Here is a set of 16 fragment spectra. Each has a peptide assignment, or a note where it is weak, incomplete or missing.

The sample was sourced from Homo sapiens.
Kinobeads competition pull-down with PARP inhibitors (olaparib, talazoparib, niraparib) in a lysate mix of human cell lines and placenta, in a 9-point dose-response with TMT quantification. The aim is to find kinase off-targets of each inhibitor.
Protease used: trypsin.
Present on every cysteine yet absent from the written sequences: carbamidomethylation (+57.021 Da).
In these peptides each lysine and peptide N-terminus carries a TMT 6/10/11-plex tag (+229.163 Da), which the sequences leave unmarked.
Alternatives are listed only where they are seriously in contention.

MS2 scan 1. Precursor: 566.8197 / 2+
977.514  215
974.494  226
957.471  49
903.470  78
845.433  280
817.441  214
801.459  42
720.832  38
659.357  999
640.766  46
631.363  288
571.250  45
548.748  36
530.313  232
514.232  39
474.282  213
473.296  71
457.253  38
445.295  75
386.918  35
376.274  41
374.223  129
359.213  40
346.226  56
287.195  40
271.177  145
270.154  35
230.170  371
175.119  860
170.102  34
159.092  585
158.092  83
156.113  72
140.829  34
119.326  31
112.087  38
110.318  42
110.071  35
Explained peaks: immonium R-NH3 = 112.087, y(1)-NH3 = 158.092, immonium W = 159.092, y(1) = 175.119, cleaved tag = 230.170, y(2)-NH3 = 271.177, b(1) = 287.195, a(2) = 346.226, b(2) = 374.223, a(3) = 445.295, y(3)-NH3 = 457.253, b(3) = 473.296, y(3) = 474.282, b(4) = 530.313, a(5) = 631.363, b(5) = 659.357, a(6) = 817.441, b(6) = 845.433
Suggested sequence: GSVGEWLR
Certainty: 99%
Calculated mass: 1131.6239 Da
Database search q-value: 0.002
Cleavage: one end was not made by the enzyme

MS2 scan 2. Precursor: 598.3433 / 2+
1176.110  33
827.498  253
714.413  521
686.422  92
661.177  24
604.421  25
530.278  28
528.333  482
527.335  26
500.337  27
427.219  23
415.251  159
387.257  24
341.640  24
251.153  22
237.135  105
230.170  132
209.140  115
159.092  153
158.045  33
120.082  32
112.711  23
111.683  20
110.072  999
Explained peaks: immonium H = 110.072, immonium W = 159.092, int HV-CO = 209.140, cleaved tag = 230.170, int HV = 237.135, int LH = 251.153, a(2) = 387.257, b(2) = 415.251, a(3) = 500.337, b(3) = 528.333, a(4) = 686.422, b(4) = 714.413, b(5) = 827.498
Suggested sequence: NALWLHVN
Certainty: 85%
Calculated mass: 1194.6712 Da
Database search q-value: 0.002
Cleavage: one end was not made by the enzyme

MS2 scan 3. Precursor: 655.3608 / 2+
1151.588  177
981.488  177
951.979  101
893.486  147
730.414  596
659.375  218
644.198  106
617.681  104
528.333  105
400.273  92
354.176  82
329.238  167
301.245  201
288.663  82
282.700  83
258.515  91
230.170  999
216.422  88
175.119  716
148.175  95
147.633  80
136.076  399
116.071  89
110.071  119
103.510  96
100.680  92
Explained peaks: immonium Y = 136.076, y(1) = 175.119, cleaved tag = 230.170, a(1) = 301.245, b(1) = 329.238, b(2) = 400.273, b(4) = 528.333, b(5) = 659.375, b(6) = 730.414, b(7) = 893.486, y(9) = 981.488
Suggested sequence: VAAGMAYIER
Certainty: 99%
Calculated mass: 1308.7063 Da
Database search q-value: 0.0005
Cleavage: one end was not made by the enzyme

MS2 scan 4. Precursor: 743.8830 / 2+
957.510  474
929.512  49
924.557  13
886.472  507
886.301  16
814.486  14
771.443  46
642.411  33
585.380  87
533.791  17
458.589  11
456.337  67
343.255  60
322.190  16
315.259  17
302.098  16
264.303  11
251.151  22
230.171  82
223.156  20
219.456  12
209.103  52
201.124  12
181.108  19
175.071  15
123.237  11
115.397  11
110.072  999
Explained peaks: immonium H = 110.072, y(2)-H2O = 175.071, int AH-CO = 181.108, int LS = 201.124, int AH = 209.103, int HL-CO = 223.156, cleaved tag = 230.171, int HL = 251.151, int GED = 302.098, a(1) = 315.259, int AHL = 322.190, b(1) = 343.255, b(2) = 456.337, b(3) = 585.380, b(4) = 642.411, b(5) = 771.443, b(6) = 886.472, a(7) = 929.512, b(7) = 957.510
Suggested sequence: LLEGEDAHLSSS
Certainty: 99%
Calculated mass: 1485.7514 Da
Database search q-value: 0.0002
Cleavage: one end was not made by the enzyme

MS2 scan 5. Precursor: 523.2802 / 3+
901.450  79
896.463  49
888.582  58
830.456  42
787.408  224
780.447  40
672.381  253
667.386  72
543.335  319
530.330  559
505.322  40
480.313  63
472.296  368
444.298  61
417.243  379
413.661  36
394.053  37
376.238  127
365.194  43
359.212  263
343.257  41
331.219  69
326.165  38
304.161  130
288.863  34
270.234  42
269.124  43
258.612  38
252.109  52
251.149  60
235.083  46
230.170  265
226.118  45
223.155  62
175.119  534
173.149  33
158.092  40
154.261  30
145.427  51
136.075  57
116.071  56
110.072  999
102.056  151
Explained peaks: immonium E = 102.056, immonium H = 110.072, y(1)-NH3 = 158.092, y(1) = 175.119, int HI-CO = 223.155, cleaved tag = 230.170, int HI = 251.149, int NH = 252.109, y(2) = 304.161, a(1) = 331.219, b(1) = 359.212, int NHI = 365.194, y(3) = 417.243, a(2) = 444.298, b(2) = 472.296, y(4) = 530.330, b(3) = 543.335, y(5) = 667.386, b(4) = 672.381, b(5) = 787.408, y(7) = 896.463, b(6) = 901.450
Suggested sequence: ELAEN(+0.98)NHILER
Certainty: 90%
Other possibilities: ELAENN(+0.98)HILER (prob. 5%)
The doubt is over which residue is modified.
Calculated mass: 1566.8205 Da
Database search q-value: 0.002

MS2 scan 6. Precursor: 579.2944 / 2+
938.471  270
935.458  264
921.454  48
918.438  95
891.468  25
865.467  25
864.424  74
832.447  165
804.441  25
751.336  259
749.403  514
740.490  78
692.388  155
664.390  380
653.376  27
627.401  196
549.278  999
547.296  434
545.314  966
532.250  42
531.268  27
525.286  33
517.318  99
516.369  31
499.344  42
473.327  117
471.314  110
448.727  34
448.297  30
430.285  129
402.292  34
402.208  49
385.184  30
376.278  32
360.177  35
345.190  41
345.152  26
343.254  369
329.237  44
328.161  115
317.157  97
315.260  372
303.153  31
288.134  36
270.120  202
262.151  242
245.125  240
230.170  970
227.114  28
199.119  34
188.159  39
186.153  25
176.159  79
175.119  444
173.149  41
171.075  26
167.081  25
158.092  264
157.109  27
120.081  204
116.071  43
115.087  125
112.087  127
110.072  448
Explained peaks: immonium R-NH3 = 112.087, immonium F = 120.081, y(1)-H2O = 157.109, y(1)-NH3 = 158.092, y(1) = 175.119, cleaved tag = 230.170, y(2)-NH3 = 245.125, y(2) = 262.151, a(1) = 315.260, b(1) = 343.254, y(3)-CH4SO = 345.190, y(4)-CH4SO = 402.208, a(2) = 402.292, b(2) = 430.285, a(3) = 517.318, b(3) = 545.314, precursor-CH4SO^2 = 547.296, y(5)-CH4SO = 549.278, a(4) = 664.390, b(4) = 692.388, b(5) = 749.403, y(7)-CH4SO = 751.336
Suggested sequence: ISDFGM(+15.99)SR
Certainty: 99%
Calculated mass: 1156.5749 Da
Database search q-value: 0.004

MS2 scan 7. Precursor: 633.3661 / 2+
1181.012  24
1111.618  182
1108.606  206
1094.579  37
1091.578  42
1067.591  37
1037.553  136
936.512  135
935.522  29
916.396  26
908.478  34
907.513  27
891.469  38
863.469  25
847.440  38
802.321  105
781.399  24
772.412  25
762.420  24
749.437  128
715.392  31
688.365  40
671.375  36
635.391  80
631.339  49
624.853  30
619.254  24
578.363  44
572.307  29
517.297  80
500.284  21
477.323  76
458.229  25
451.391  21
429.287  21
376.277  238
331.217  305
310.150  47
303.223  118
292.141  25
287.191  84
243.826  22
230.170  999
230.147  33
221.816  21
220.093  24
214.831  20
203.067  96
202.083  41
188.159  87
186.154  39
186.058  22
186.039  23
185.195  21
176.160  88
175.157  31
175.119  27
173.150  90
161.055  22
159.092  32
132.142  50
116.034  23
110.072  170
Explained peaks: immonium W = 159.092, cleaved tag = 230.170, a(1) = 303.223, b(1) = 331.217, y(1) = 376.277, y(2) = 477.323, b(2) = 517.297, y(3) = 578.363, precursor-NH3^2 = 624.853, b(3) = 631.339, y(4) = 635.391, b(4) = 688.365, y(5) = 749.437, y(6) = 935.522
Suggested sequence: TWNGTTK
Certainty: 99%
Calculated mass: 1264.7181 Da
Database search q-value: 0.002
Cleavage: one end was not made by the enzyme

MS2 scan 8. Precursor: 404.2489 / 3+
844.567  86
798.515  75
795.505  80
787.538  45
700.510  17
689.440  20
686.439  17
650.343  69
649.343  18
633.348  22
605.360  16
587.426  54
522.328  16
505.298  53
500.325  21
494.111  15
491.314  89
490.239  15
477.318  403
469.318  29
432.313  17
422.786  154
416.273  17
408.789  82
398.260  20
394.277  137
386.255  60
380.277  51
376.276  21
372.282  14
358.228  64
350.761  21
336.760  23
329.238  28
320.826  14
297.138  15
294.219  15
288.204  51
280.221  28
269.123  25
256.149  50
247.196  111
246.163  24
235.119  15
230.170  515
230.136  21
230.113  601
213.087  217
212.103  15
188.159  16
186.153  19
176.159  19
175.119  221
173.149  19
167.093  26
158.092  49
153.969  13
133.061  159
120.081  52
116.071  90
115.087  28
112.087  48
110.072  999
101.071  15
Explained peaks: immonium H = 110.072, y(1) = 133.061, y(2)-H2O = 212.103, y(2)-NH3 = 213.087, y(2) = 230.113, cleaved tag = 230.170, int HP = 235.119, b(1)^2 = 294.219, b(2)^2 = 350.761, b(3)^2 = 394.277, b(4)^2 = 422.786, b(5)^2 = 491.314, b(1) = 587.426, b(2) = 700.510, b(3) = 787.538, b(4) = 844.567
Suggested sequence: KLSGHPN
Certainty: 95%
Calculated mass: 1209.7236 Da
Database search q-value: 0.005
Cleavage: one end was not made by the enzyme

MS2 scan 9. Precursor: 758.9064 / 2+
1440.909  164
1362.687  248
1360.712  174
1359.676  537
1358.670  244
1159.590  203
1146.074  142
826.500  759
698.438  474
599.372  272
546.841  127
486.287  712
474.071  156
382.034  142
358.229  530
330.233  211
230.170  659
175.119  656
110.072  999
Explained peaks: immonium H = 110.072, y(1) = 175.119, cleaved tag = 230.170, a(1) = 330.233, b(1) = 358.229, b(2) = 486.287, b(3) = 599.372, b(4) = 698.438, b(5) = 826.500, y(9) = 1159.590
Suggested sequence: QQLVQHYSER
Certainty: 99%
Calculated mass: 1515.7997 Da
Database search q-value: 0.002
Cleavage: one end was not made by the enzyme

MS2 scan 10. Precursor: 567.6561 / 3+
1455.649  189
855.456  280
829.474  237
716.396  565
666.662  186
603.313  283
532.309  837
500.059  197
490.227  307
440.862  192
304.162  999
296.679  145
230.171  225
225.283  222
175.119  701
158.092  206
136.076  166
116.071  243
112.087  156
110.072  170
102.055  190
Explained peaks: immonium E = 102.055, immonium R-NH3 = 112.087, immonium Y = 136.076, y(1)-NH3 = 158.092, y(1) = 175.119, cleaved tag = 230.171, y(2) = 304.162, y(4) = 490.227, b(2)-NH3 = 532.309, y(5) = 603.313, y(6) = 716.396, y(7) = 829.474, b(5)-NH3 = 855.456
Suggested sequence: YRPPELLLGEER
Certainty: 99%
Calculated mass: 1699.9460 Da
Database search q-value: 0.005
Cleavage: one end was not made by the enzyme

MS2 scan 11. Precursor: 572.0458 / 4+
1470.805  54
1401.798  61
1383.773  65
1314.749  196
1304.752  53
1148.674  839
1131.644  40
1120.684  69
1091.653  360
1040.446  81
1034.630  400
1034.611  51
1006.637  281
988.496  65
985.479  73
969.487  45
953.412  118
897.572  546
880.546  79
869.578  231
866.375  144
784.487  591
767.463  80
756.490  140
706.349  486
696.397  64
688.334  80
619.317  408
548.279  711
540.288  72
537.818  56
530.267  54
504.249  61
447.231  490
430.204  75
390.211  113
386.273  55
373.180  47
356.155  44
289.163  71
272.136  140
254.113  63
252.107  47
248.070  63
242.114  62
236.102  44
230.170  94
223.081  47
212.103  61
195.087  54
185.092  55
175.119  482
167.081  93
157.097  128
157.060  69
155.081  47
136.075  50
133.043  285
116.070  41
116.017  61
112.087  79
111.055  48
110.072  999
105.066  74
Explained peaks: immonium H = 110.072, immonium R-NH3 = 112.087, immonium C(cam) = 133.043, int GP = 155.081, int PS-CO = 157.097, int PS-H2O = 167.081, y(1) = 175.119, int PS = 185.092, int HG = 195.087, int GGP = 212.103, cleaved tag = 230.170, int GPS = 242.114, int SC = 248.070, int HGG = 252.107, y(2)-NH3 = 272.136, y(2) = 289.163, y(3)-NH3 = 373.180, b(1) = 386.273, y(3) = 390.211, y(4)-NH3 = 430.204, y(4) = 447.231, y(5)-H2O = 530.267, b(8)-NH3^2 = 537.818, y(5) = 548.279, y(6) = 619.317, y(7)-H2O = 688.334, y(7) = 706.349, a(5) = 756.490, b(5)-NH3 = 767.463, b(5) = 784.487, y(8) = 866.375, a(6) = 869.578, b(6)-NH3 = 880.546, b(6) = 897.572, y(9) = 953.412, a(7) = 1006.637, b(7) = 1034.630, y(10) = 1040.446, b(8) = 1091.653, a(9) = 1120.684, b(9)-NH3 = 1131.644, b(9) = 1148.674, b(11)-H2O = 1314.749
Suggested sequence: RVLGQ(+0.98)LHGGPSSCSATGTNR
Certainty: 90%
Calculated mass: 2284.1545 Da
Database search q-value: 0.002

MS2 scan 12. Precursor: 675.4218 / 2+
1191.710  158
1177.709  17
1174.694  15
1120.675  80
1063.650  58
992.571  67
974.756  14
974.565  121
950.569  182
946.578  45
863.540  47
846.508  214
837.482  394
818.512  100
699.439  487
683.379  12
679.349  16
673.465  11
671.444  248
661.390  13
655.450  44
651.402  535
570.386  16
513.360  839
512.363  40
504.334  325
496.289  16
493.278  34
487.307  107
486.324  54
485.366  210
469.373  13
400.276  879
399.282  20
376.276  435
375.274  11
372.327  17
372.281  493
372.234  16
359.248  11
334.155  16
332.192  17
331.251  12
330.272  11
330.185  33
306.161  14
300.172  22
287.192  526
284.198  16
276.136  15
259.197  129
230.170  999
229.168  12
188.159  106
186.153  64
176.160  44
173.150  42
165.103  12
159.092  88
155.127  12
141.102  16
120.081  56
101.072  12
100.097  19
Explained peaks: immonium Q = 101.072, immonium F = 120.081, immonium W = 159.092, cleaved tag = 230.170, a(1) = 259.197, int FQ = 276.136, b(1) = 287.192, int LW = 300.172, int WF-CO = 306.161, int WF = 334.155, y(1)-NH3 = 359.248, a(2) = 372.281, y(1) = 376.276, b(2) = 400.276, a(3) = 485.366, y(2)-H2O = 486.324, y(2)-NH3 = 487.307, y(2) = 504.334, b(3) = 513.360, y(3) = 651.402, a(4) = 671.444, b(4) = 699.439, a(5) = 818.512, y(4) = 837.482, b(5) = 846.508, y(5) = 950.569, b(6) = 974.565, y(6) = 1063.650
Suggested sequence: GLLWFQK
Certainty: 99%
Calculated mass: 1348.8273 Da
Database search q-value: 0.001
Cleavage: one end was not made by the enzyme

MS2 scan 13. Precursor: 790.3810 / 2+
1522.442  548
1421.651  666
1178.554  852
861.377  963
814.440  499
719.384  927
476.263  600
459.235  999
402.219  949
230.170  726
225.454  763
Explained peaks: cleaved tag = 230.170, b(2) = 402.219, y(4)-NH3 = 459.235, y(4) = 476.263, y(7) = 719.384, b(7) = 861.377, y(12) = 1178.554
Suggested sequence: GDTGGEDTAAPGRF
Certainty: 60%

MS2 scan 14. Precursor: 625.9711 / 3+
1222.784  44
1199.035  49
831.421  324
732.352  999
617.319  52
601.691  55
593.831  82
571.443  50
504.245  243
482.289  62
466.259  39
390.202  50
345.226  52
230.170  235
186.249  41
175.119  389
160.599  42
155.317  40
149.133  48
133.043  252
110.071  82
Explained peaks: immonium C(cam) = 133.043, y(1) = 175.119, cleaved tag = 230.170, b(1) = 390.202, b(2) = 504.245, b(3) = 617.319, b(4) = 732.352, b(5) = 831.421
Suggested sequence: CNIDVVCPEGDGRR
Certainty: 90%
Calculated mass: 1874.8930 Da
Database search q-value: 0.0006
Cleavage: one end was not made by the enzyme

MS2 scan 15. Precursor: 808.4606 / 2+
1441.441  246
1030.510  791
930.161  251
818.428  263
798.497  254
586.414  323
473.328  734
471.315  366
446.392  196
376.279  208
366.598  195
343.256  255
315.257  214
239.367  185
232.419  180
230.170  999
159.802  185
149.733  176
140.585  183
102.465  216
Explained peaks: cleaved tag = 230.170, a(1) = 315.257, b(1) = 343.256, y(1) = 376.279, b(2) = 471.315, y(2) = 473.328, y(3) = 586.414, y(5) = 798.497, b(5) = 818.428, b(7) = 1030.510
Suggested sequence: LQMESPDLPK
Certainty: 99%
Calculated mass: 1614.9057 Da
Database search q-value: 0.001

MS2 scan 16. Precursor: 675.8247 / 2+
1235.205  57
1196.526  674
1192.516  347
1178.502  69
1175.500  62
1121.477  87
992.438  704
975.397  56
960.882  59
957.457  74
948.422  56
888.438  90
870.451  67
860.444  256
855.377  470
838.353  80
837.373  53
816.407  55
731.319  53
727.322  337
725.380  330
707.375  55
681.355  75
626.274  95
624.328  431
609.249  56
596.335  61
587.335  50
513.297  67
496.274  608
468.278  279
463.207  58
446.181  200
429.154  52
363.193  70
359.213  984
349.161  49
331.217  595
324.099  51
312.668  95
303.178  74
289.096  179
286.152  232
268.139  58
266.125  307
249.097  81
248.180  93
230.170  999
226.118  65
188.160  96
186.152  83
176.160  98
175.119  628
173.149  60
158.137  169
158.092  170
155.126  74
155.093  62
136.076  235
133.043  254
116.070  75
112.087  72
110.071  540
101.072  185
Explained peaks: immonium Q = 101.072, immonium H = 110.071, immonium R-NH3 = 112.087, immonium C(cam) = 133.043, immonium Y = 136.076, y(1)-NH3 = 158.092, y(1) = 175.119, cleaved tag = 230.170, int HQ = 266.125, y(2)-NH3 = 286.152, int CQ = 289.096, y(2) = 303.178, int YC = 324.099, a(1) = 331.217, b(1) = 359.213, b(4)^2 = 363.193, y(3)-NH3 = 446.181, y(3) = 463.207, a(2) = 468.278, b(2) = 496.274, a(3) = 596.335, y(4)-NH3 = 609.249, b(3) = 624.328, y(4) = 626.274, b(4)-H2O = 707.375, b(4) = 725.380, y(5) = 727.322, y(6)-H2O = 837.373, y(6)-NH3 = 838.353, y(6) = 855.377, a(5) = 860.444, b(5) = 888.438, y(7) = 992.438
Suggested sequence: EHQTYCQR
Certainty: 99%
Calculated mass: 1349.6349 Da
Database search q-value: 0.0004
Cleavage: one end was not made by the enzyme